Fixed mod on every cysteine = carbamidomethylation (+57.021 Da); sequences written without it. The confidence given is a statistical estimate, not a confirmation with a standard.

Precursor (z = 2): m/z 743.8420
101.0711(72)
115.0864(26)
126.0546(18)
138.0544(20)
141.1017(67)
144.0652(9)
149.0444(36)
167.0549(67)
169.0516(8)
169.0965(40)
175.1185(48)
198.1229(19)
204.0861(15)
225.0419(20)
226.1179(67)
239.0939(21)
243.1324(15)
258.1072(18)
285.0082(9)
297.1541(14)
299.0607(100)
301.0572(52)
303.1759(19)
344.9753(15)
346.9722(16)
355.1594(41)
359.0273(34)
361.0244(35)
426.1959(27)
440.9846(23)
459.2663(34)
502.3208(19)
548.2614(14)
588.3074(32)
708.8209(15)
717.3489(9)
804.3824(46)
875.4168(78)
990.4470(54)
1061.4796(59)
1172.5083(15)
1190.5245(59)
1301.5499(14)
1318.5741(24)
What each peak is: 175.1185 (y1 +R), 303.1759 (y2 +Q), 459.2663 (y4 +GV), 588.3074 (y5 +E), 717.3489 (y6 +E), 804.3824 (y7 +S), 875.4168 (y8 +A), 990.4470 (y9 +D), 1061.4796 (y10 +A), 1190.5245 (y11 +E), 1318.5741 (y12 +Q), 169.0965 (b2 +AP), 297.1541 (b3 +Q), 426.1959 (b4 +E), 1172.5083 (y11-H2O), 1301.5499 (y12-NH3), 141.1017 (a2), 198.1229 (internal PQ-CO), 226.1179 (internal PQ), 258.1072 (internal QE), 355.1594 (internal PQE), 101.0711 (imm Q)
Peptide: APQEADASEEGVQR
Confidence: 99%
Monoisotopic mass: 1485.6696 Da | Precursor mass error: -0.1 ppm | Intensity explained: 59% | Bond coverage: 11 of 13 | Taxon: Rattus norvegicus | Termini: one end was not made by the enzyme | Residues the ladder does not order: A1-P2, G11-V12

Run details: Species: Rattus norvegicus. The sample: method: nanoLC-MS/MS, data-dependent acquisition, label-free. Proteins were subjected to digestion with trypsin.